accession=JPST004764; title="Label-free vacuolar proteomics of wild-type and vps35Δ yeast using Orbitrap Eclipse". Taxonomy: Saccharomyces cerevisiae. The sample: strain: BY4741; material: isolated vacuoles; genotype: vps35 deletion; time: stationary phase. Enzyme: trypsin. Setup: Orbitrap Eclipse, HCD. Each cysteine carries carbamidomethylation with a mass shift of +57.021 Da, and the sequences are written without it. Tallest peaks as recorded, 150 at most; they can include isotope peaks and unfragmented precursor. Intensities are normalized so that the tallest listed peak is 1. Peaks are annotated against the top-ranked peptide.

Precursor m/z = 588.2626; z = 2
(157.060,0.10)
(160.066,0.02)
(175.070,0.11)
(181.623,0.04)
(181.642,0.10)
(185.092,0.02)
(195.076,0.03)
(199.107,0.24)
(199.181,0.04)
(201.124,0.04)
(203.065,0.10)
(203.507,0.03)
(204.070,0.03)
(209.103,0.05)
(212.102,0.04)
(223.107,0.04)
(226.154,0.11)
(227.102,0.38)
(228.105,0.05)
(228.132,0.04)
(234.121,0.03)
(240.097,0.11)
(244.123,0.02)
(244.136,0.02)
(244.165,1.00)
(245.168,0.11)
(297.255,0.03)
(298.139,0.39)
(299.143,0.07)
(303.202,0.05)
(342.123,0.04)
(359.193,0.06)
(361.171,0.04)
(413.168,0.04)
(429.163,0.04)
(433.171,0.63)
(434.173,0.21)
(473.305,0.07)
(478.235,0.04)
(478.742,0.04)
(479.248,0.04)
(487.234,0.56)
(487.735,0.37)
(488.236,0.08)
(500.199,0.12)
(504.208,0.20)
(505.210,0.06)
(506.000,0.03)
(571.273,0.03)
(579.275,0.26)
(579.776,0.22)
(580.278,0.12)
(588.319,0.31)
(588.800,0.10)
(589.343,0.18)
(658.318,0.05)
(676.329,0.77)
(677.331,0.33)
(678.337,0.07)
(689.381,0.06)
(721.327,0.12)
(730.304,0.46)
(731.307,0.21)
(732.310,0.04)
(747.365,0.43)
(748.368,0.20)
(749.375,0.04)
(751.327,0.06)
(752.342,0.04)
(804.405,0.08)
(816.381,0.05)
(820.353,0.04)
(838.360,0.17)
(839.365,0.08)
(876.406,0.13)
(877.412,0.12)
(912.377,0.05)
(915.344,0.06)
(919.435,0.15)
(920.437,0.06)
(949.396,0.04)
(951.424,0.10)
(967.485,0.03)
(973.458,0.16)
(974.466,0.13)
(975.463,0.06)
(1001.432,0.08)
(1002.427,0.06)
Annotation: 244.165 [y2 +PK]; 359.193 [y3 +D]; 579.275 [y5 +GY]; 676.329 [y6 +P]; 747.365 [y7 +A]; 876.406 [y8 +E]; 973.458 [y9 +P]; 487.234 [y9²⁺]; 203.065 [b2 +SD]; 429.163 [b4 +PE]; 500.199 [b5 +A]; 226.154 [y2-H2O]; 658.318 [y6-H2O]; 478.235 [y9-H2O²⁺]; 175.070 [a2]; 199.107 [internal PE-CO]; 227.102 [internal PE]; 298.139 [internal PEA]; 413.168 [internal DPEA]; 433.171 [internal PGYD]; 204.070 [b2+i]; 228.105 [internal PE+i]; 245.168 [y2+i]; 299.143 [internal PEA+i]; 434.173 [internal PGYD+i]; 478.742 [y9-H2O²⁺+i]; 479.248 [y9-H2O²⁺+2i]; 487.735 [y9²⁺+i]; 488.236 [y9²⁺+2i]; 580.278 [y5+i]; 677.331 [y6+i]; 678.337 [y6+2i]; 748.368 [y7+i]; 749.375 [y7+2i]; 877.412 [y8+i]; 974.466 [y9+i]; 975.463 [y9+2i]
Suggested sequence: SDPEAPGYDPK
ID confidence: 0.99
Modified residues: none
Formula: C51H74N12O20
Calculated mass: 1174.5142 Da
Precursor error: -3.0 ppm
Backbone bonds with an ion: 7 of 10
Protein: Pleiotropic ABC efflux transporter of multiple drugs (PDR5, P33302)
Protein positions: 84-94
Organism: Saccharomyces cerevisiae
Neutral mass: 1174.511 Da
Specificity: one end was not made by the enzyme
Order not fixed by the main ion series: S1-D2, G7-Y8, P10-K11